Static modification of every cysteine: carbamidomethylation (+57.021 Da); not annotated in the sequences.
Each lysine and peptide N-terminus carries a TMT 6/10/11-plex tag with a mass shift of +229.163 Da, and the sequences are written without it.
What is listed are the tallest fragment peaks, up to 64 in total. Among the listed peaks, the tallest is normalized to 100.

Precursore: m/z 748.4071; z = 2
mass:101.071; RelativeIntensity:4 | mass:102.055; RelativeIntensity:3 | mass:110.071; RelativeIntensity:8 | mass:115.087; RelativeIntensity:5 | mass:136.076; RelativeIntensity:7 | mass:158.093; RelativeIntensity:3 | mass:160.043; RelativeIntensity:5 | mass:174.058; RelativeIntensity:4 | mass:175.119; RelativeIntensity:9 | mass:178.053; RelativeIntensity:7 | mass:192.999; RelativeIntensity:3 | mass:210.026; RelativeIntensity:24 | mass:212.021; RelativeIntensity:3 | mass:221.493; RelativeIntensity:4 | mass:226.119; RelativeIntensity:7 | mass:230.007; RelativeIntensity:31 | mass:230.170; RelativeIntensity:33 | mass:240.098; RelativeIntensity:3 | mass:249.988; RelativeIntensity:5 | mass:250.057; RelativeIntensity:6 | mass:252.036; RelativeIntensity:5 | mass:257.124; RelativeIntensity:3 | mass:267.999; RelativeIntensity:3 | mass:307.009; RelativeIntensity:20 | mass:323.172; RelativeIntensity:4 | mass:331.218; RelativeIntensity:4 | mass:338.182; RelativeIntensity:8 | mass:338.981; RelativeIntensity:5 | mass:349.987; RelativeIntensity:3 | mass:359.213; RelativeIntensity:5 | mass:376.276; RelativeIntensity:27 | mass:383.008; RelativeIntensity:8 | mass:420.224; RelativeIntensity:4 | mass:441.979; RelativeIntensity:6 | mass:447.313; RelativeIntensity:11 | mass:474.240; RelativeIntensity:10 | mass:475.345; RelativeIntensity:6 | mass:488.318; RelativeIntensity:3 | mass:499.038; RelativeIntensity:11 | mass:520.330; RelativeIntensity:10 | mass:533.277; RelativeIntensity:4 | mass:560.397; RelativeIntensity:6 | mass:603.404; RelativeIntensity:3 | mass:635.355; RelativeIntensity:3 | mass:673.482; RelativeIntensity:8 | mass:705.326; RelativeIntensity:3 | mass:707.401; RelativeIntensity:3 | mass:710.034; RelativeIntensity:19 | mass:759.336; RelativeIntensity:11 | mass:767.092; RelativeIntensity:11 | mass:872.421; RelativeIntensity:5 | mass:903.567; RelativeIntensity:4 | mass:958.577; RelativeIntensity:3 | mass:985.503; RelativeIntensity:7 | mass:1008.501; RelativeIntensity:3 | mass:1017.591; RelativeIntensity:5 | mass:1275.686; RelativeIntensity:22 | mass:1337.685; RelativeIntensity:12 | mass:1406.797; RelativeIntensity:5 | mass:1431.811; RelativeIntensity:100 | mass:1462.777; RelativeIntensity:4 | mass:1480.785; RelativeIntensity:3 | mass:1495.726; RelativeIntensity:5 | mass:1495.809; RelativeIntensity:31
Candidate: EDSM[Oxidation]DLIAK
Chance of being right: 0.85
Monoisotopic mass: 1494.8005 Da
Mass error: -0.6 ppm
Bonds covered: 6 of 8
Source protein: Citrate synthase, mitochondrial (CS, O75390)
Residues: 200-208
Protein's organism: Homo sapiens
Measured neutral mass: 1494.800 Da
Peptide ends: one end was not made by the enzyme
Peak assignments:
102.055 → imm(E)
230.170 → cleaved tag
331.218 → a_1
359.213 → b_1
376.276 → y_1
447.313 → y_2
474.240 → b_2
533.277 → a_3
560.397 → y_3
673.482 → y_4
759.336 → b_5-CH4SO
872.421 → b_6-CH4SO
958.577 → y_7-CH4SO
985.503 → b_7-CH4SO
1495.809 → prec

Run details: Sample species: Homo sapiens. Conditions of this sample: material: esophageal biopsy; multiplexed: Barrett's esophagus, paired adjacent normal and non-Barrett's control biopsies. Protein digestion was performed with trypsin. Instrument | Q Exactive HF-X. Processing: isotope clusters collapsed and converted to charge 1; other peaks left as measured.